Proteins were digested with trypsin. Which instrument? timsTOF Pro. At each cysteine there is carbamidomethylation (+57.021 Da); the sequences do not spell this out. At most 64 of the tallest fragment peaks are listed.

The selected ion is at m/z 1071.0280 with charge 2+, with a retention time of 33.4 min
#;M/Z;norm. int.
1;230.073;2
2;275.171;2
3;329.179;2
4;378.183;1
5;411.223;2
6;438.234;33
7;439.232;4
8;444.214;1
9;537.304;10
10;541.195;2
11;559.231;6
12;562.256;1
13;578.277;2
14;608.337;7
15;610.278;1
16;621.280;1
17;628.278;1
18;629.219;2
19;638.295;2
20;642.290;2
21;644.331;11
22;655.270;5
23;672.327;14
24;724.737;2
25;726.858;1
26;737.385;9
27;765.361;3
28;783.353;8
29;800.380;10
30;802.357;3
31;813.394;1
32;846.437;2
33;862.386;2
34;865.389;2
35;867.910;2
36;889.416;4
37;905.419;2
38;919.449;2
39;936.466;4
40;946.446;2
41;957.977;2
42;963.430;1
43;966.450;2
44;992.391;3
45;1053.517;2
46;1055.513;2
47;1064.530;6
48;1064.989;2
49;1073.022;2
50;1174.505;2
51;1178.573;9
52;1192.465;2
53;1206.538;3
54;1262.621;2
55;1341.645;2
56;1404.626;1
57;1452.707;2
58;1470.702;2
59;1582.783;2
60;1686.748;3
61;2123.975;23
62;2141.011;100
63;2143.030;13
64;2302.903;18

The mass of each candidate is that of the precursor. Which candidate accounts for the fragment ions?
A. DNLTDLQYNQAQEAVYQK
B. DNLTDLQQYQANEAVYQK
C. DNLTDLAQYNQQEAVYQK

DNLTDLQYNQAQEAVYQK, labeled A. The counts of b and y ions that match are 17 for A, 13 for B and 11 for C.

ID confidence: fairly high
Annotated peaks:
2141.011  p
438.234  y(3)
672.327  b(6)
800.380  b(7)
537.304  y(4)
737.385  y(6)
1178.573  y(10)
783.353  b(7)-NH3
608.337  y(5)
559.231  b(5)
1064.530  y(9)
936.466  y(8)
1686.748  b(15)-NH3
329.179  internal-NLT
230.073  b(2)
275.171  y(2)
1341.645  y(11)
1582.783  y(13)
919.449  y(8)-NH3
444.214  b(4)
1404.626  b(12)
963.430  b(8)